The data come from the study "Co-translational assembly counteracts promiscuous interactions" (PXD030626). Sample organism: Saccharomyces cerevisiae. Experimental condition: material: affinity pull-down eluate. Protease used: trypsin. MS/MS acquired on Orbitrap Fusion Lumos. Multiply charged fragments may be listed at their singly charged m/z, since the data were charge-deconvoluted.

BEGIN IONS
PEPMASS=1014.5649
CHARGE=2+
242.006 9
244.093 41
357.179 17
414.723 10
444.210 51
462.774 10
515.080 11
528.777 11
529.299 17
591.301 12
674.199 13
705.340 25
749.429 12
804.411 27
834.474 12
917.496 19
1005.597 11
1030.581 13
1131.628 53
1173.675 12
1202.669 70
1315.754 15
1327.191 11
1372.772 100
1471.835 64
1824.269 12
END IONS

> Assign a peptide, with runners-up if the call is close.
SIQDIVGLATLIVNTDVEK
Confidence in the match: 99%
Alternatives: none found

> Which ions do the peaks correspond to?
ion	m/z
int QD	244.093
int IQD	357.179
b4	444.210
y5	591.301
y6	705.340
y7	804.411
y8	917.496
y9	1030.581
y10	1131.628
y11	1202.669
y12	1315.754
y13	1372.772
y14	1471.835